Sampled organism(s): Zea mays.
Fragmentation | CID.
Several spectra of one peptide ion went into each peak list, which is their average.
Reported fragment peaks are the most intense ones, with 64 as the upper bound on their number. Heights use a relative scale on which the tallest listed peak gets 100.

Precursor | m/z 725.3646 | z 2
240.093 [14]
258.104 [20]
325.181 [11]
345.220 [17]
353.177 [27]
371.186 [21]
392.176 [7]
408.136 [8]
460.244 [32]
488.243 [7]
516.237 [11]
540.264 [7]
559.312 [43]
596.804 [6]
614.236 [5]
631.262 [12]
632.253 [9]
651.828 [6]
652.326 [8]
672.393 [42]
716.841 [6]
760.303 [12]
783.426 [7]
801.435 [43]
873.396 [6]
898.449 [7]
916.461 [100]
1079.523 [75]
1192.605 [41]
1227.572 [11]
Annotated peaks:
345.220  y3+ +GLR
460.244  y4+ +D
559.312  y5+ +V
672.393  y6+ +L
801.435  y7+ +E
916.461  y8+ +D
1079.523  y9+ +Y
540.264  y9++
1192.605  y10+ +L
596.804  y10++
258.104  b2+ +EQ
371.186  b3+ +L
783.426  y7-H2O+
898.449  y8-H2O+
651.828  y11-H2O++
652.326  y11-NH3++
240.093  b2-H2O+
353.177  b3-H2O+
516.237  b4-H2O+
631.262  b5-H2O+
632.253  b5-NH3+
760.303  b6-H2O+
716.841  p-NH3++
392.176  internal LYD
408.136  internal YDE
Putative peptide: EQLYDELVDGLR - 99%
Modifications: none; Elemental formula: C63H100N16O23; Monoisotopic mass: 1448.7147 Da; Intensity explained: 94%; Bonds covered: 8 of 11